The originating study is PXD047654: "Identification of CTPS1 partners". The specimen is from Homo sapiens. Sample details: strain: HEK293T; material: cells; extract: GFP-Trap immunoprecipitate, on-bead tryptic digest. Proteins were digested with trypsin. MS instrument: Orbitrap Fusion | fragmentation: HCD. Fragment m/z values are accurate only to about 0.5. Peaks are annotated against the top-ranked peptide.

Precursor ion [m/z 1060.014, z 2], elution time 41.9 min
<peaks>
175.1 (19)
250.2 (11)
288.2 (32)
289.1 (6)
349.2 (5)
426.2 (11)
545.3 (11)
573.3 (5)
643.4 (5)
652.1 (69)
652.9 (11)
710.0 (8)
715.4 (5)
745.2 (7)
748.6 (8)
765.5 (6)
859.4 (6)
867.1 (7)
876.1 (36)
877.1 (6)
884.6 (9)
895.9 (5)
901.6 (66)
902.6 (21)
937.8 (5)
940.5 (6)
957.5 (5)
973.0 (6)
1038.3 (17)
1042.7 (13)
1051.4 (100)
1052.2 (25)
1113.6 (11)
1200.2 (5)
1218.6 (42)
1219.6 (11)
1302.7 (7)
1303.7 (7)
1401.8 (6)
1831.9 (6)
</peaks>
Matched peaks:
y1: 175.1
y2: 288.2
b4: 426.2
y4: 545.3
b5: 573.3
y12 2+: 710.0
b8: 859.4
y15-H2O 2+: 867.1
y15 2+: 876.1
y7: 901.6
y7 isotope: 902.6
y16 2+: 940.5
b17 2+: 973.0
parent-H2O 2+: 1051.4
y9: 1113.6
b11: 1218.6
b11 isotope: 1219.6
y12-NH3: 1401.8
b16: 1831.9
Top candidate: (-17.03)-QQEGFKGTFPDAREQEIR (0.99)
Monoisotopic mass: 2118.0130 Da
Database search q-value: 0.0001
Observed mass: 2118.013 Da